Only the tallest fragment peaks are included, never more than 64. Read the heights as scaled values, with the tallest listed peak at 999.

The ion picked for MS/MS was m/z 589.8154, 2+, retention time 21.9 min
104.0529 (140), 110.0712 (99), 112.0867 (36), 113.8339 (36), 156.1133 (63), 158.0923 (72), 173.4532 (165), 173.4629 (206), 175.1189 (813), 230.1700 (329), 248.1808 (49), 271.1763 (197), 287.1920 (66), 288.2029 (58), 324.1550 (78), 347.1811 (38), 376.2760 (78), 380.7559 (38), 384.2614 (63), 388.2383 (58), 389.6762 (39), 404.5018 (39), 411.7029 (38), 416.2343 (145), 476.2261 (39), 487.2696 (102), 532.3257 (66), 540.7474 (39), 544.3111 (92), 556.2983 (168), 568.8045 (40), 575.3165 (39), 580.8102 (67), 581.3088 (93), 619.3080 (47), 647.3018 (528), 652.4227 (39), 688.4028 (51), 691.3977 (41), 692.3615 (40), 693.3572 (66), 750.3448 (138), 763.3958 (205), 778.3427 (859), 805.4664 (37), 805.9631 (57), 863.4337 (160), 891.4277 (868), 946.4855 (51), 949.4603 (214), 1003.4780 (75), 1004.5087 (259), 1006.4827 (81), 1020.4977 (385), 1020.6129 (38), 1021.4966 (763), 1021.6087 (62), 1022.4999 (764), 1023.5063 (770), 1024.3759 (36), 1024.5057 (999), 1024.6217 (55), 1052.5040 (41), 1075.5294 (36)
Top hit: (tmt)-GEAC(cam)MLLR
Assignment confidence: almost certain
Molecular formula: C46[13C]4H88N13[15N]O14S2 | Calculated mass: 1177.6150 Da | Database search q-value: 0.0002 | Source protein: Prostate and testis expressed protein 3 (PATE3, B3GLJ2) | Taxon: Homo sapiens | Stretches of unproven order: none
Peak labels:
104.0529 immonium M
112.0867 immonium R-NH3
158.0923 y1-NH3
175.1189 y1
230.1700 tag ion
271.1763 y2-NH3
287.1920 b1
288.2029 y2
384.2614 y3-NH3
388.2383 a2
416.2343 b2
487.2696 b3
532.3257 y4
580.8102 precursor-H2O^2+
581.3088 precursor-H2O^2+ iso1
619.3080 a4
647.3018 b4
692.3615 y5
750.3448 a5
763.3958 y6
778.3427 b5
863.4337 a6
891.4277 b6
1004.5087 b7

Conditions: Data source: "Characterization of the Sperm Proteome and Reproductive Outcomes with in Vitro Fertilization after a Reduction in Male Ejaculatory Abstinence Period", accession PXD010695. The sample material stems from Homo sapiens. Sample details: material: sperm from semen; clinical group: normal. Digestion was done with trypsin. The mass spectrometer used was Orbitrap Fusion, with HCD as the fragmentation method.